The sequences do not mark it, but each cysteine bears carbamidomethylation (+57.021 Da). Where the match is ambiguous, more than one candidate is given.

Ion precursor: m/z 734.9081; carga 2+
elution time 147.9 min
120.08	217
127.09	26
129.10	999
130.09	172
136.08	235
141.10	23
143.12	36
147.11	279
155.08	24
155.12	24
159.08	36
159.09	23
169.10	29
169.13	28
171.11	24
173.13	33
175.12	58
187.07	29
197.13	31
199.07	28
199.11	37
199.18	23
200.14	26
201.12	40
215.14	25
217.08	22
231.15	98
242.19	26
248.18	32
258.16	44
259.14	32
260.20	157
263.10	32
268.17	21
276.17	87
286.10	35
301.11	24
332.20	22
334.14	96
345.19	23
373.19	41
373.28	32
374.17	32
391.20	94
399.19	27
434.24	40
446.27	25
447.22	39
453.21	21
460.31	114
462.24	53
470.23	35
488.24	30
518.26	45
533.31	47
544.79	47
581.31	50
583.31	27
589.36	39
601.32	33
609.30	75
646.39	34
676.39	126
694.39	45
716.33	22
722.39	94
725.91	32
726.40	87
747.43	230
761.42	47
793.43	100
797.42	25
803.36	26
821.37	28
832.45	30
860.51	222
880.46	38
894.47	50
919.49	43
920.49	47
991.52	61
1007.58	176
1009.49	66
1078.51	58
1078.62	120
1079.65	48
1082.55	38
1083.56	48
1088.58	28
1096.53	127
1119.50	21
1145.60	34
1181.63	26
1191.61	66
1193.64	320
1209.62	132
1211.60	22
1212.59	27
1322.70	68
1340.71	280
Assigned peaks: 147.11 [y1 +K], 260.20 [y2 +I], 373.28 [y3 +L], 460.31 [y4 +S], 589.36 [y5 +E], 676.39 [y6 +S], 747.43 [y7 +A], 860.51 [y8 +L], 1007.58 [y9 +F], 1078.62 [y10 +A], 1193.64 [y11 +D], 1340.71 [y12 +F], 276.17 [b2 +KF], 391.20 [b3 +D], 462.24 [b4 +A], 609.30 [b5 +F], 722.39 [b6 +L], 793.43 [b7 +A], 880.46 [b8 +S], 1009.49 [b9 +E], 1096.53 [b10 +S], 1209.62 [b11 +L], 1322.70 [b12 +I], 129.10 [y1-H2O], 130.09 [y1-NH3], 242.19 [y2-H2O], 258.16 [b2-H2O], 259.14 [b2-NH3], 373.19 [b3-H2O], 374.17 [b3-NH3], 1191.61 [b11-H2O], 248.18 [a2], 434.24 [a4], 581.31 [a5], 694.39 [a6], 1181.63 [a11], 725.91 [precursor-H2O 2+], 726.40 [precursor-NH3 2+], 159.08 [int(AS)], 173.13 [int(SL-CO)], 187.07 [int(DA)], 199.07 [int(SE-H2O)], 201.12 [int(SL)], 217.08 [int(SE)], 263.10 [int(FD)], 332.20 [int(AFL)], 334.14 [int(FDA)], 447.22 [int(DAFL)], 120.08 [F immonium]
Peptide: KFDAFLASESLIK 0.99
PTMs: none
Share of listed intensity explained: 73%
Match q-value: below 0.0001
Protein: Large ribosomal subunit protein uL1 (RpL10A, Q5UAS9)
Species: Bombyx mori
Neutral mass: 1467.802 Da
Residues whose order the peaks leave open: none

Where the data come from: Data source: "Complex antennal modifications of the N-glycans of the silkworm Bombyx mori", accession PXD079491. Organism of origin: Bombyx mori. Sample details: extract: HILIC glycopeptide enrichment, trypsin in-solution digest. Protein cleavage by trypsin. Fragmentation: HCD; instrument: Q Exactive HF.